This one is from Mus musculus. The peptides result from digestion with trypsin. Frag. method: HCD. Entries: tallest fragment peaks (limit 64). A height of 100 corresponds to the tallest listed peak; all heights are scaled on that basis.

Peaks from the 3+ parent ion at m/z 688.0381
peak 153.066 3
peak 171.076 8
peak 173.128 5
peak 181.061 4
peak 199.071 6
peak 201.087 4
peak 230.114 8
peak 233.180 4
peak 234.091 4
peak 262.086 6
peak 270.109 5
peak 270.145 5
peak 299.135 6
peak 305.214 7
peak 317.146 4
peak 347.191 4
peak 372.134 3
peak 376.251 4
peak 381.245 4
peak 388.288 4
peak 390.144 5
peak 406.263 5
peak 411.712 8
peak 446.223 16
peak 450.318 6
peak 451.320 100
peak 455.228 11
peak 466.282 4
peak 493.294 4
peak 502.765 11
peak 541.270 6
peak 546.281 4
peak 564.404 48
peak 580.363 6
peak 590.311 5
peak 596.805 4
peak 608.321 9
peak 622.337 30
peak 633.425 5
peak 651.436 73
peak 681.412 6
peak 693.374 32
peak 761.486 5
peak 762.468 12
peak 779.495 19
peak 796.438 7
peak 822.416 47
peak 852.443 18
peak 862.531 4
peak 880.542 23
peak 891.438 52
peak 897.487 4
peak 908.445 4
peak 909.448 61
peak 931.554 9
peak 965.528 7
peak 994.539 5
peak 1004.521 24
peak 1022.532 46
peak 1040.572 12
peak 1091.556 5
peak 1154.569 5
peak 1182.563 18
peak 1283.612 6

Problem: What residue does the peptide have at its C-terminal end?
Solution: Lysine, i.e. K.

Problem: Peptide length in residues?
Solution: Residues: 13.

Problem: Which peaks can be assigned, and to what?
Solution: internal EA (201.09) | internal TQ (230.11) | internal C[Carbamidomethyl]T-CO (234.09) | internal C[Carbamidomethyl]T (262.09) | internal TQS-H2O (299.14) | intact tag (305.21) | internal TQS (317.15) | internal C[Carbamidomethyl]TQ-H2O (372.13) | y4-H2O²⁺ (381.25) | internal C[Carbamidomethyl]TQ (390.14) | b1 (406.26) | y1 (451.32) | b2 (493.29) | y2 (564.40) | b3 (622.34) | y3-H2O (633.43) | y3 (651.44) | b4 (693.37) | y4-H2O (761.49) | y4-NH3 (762.47) | y4 (779.50) | b5 (822.42) | y5-H2O (862.53) | y5 (880.54) | b6-H2O (891.44) | b6 (909.45) | a7 (994.54) | b7-H2O (1004.52) | b7 (1022.53) | y6 (1040.57) | a8 (1154.57) | b8 (1182.56) | b9 (1283.61)

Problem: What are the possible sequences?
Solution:
1. [TMTpro]-TSEAESLC[Carbamidomethyl]TQSLK[TMTpro] (confidence 99%)

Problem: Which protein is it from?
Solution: Superkiller complex protein 3 (Skic3, F8VPK0), residues 1341 to 1353.

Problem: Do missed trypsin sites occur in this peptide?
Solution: Count: 0.

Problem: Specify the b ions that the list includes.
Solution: b1, b2, b3, b4, b5, b6, b7, b8 and b9.

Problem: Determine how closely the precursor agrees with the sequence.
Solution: Error +0.8 ppm vs. calculated m/z 688.0376.